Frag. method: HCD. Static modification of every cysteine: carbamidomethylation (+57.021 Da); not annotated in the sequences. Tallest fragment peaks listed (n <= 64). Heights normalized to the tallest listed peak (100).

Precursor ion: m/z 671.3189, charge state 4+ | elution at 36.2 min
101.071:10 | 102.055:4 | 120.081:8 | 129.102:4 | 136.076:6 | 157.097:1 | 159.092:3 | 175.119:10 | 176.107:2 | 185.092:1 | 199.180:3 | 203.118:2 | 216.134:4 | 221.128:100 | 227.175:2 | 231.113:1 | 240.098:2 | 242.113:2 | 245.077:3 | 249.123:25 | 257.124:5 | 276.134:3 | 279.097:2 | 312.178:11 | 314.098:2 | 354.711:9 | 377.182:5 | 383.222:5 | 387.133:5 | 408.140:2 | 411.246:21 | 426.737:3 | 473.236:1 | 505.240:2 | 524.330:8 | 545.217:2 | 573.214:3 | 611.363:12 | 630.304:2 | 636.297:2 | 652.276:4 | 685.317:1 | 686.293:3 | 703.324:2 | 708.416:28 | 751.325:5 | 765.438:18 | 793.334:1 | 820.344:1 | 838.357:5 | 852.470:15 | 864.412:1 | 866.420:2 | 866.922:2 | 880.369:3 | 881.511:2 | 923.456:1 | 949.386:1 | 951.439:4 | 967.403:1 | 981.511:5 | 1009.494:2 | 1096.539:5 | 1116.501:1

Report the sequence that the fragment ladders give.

The precursor is at m/z 671.3189, its charge is 4+, and its neutral mass is 2681.246 Da.

Here is the y series, read from the C-terminus and starting from water plus a proton (19.018):
y1 175.119: +156.101 = R
y2 312.178: +137.059 = H
y3 411.246: +99.068 = V
y4 524.330: +113.084 = L/I
y5 611.363: +87.033 = S
y6 708.416: +97.053 = P
y7 765.438: +57.022 = G
y8 852.470: +87.032 = S
y9 981.511: +129.041 = E
y10 1096.539: +115.028 = D
What is left from the last y ion to MH+: 1585.71 = a gap that this step does not resolve

The b-ion series, read from the N-terminus, with a start of 1.007 (one proton):
b2 249.123: +248.116 = a gap, perhaps F + T
b3 377.182: +128.059 = Q
b4 505.240: +128.058 = Q
b5 652.276: +147.036 = M(+15.99)
b6 838.357: +186.081 = W
b7 951.439: +113.082 = L/I

The complement of y 1096.539 lies 635.28 from b 951.439: a gap that this step does not resolve

Partial sequence: [248.116 Da]QQM(+15.99)WL[635.28 Da]DESGPSLVHR. Each L may be isoleucine.

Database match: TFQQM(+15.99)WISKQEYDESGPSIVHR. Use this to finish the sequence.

The gap of 248.116 is TF, calculated 248.116.
The gap of 635.28 is SKQEY, calculated 635.291.
The peptide's calculated mass is 2681.254 Da.

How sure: confident
Annotated peaks: imm(Q) = 101.071 | imm(E) = 102.055 | imm(F) = 120.081 | imm(Y) = 136.076 | internal PS-CO = 157.097 | imm(W) = 159.092 | y1 = 175.119 | internal PS = 185.092 | internal SK = 216.134 | a2 = 221.128 | b2-H2O = 231.113 | internal SGP = 242.113 | internal DE = 245.077 | b2 = 249.123 | internal QQ = 257.124 | internal FQ = 276.134 | internal YD = 279.097 | y2 = 312.178 | y6²⁺ = 354.711 | b3 = 377.182 | y7²⁺ = 383.222 | internal EYD = 408.140 | y3 = 411.246 | y8²⁺ = 426.737 | internal SKQE = 473.236 | b4 = 505.240 | y4 = 524.330 | y5 = 611.363 | y11²⁺ = 630.304 | b5 = 652.276 | y6 = 708.416 | y7 = 765.438 | b6-H2O = 820.344 | b6 = 838.357 | y8 = 852.470 | y15²⁺ = 866.420 | y15²⁺ 13C = 866.922 | b7 = 951.439 | y9 = 981.511 | y10 = 1096.539